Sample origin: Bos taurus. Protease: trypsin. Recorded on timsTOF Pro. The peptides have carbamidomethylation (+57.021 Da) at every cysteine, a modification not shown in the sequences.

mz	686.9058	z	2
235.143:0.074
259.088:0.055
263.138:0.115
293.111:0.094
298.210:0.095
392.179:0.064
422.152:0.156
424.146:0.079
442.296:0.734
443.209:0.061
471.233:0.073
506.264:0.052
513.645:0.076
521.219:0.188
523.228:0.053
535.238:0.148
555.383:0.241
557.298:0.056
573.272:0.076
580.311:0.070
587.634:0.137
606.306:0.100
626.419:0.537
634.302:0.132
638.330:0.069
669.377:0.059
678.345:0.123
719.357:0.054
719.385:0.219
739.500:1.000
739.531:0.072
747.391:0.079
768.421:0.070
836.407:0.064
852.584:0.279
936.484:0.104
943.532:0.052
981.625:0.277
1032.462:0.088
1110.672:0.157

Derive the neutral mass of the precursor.
That works out to 1371.797 Da: (m/z − 1.00728) × 2.

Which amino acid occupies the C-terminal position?
Lysine (K).

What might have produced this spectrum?
VYEELLAIPVVK (near certain, 99%)

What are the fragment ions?
y7 739.500 | y4 442.296 | y6 626.419 | y8 852.584 | y9 981.625 | y5 555.383 | b4 521.219 | y10 1110.672 | int(YEE) 422.152 | int(YEEL) 535.238 | b5 634.302 | b2 263.138 | a5 606.306 | int(LLA) 298.210 | int(YE) 293.111 | b6 747.391 | a2 235.143 | b3 392.179

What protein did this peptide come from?
Bifunctional glutamate/proline--tRNA ligase (EPRS1, A0AAA9TMZ2), residues 1202 to 1213.